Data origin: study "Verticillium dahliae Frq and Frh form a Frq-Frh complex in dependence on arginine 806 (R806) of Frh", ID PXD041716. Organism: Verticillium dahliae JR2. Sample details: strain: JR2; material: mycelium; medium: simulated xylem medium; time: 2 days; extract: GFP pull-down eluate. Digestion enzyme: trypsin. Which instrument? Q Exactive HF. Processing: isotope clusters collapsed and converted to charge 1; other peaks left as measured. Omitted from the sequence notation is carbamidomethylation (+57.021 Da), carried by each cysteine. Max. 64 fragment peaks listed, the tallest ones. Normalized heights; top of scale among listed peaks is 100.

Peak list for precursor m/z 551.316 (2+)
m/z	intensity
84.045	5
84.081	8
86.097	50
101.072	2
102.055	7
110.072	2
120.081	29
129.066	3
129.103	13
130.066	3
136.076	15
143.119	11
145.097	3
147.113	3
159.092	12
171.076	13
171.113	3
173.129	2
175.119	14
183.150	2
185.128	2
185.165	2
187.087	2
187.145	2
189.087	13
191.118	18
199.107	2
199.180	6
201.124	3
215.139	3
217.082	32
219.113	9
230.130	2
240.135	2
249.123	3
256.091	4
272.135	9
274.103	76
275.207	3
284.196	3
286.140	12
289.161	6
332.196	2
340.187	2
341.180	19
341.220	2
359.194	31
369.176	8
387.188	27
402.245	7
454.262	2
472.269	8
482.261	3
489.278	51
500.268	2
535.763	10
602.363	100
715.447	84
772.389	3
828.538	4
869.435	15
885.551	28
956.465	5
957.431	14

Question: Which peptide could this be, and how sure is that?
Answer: TDGLIISINR
Probability: 99%

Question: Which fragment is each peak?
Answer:
602.363: y5
715.447: y6
274.103: b3
489.278: y4
86.097: immonium L/I
217.082: b2
359.194: a4
885.551: y8
387.188: b4
175.119: y1
189.087: a2
286.140: internal-DGL
143.119: internal-GL-CO
272.135: y2-NH3
369.176: b4-H2O
402.245: y3
289.161: y2
828.538: y7
256.091: b3-H2O
482.261: b5-H2O
201.124: internal-IS
284.196: internal-GLI
171.113: internal-GL
173.129: internal-IS-CO
500.268: b5

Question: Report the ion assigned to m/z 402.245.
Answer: The peak at m/z 402.245 is assigned to y3, which represents the last 3 residues (INR), charge 1+.

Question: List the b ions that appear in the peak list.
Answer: b2, b3, b4 and b5.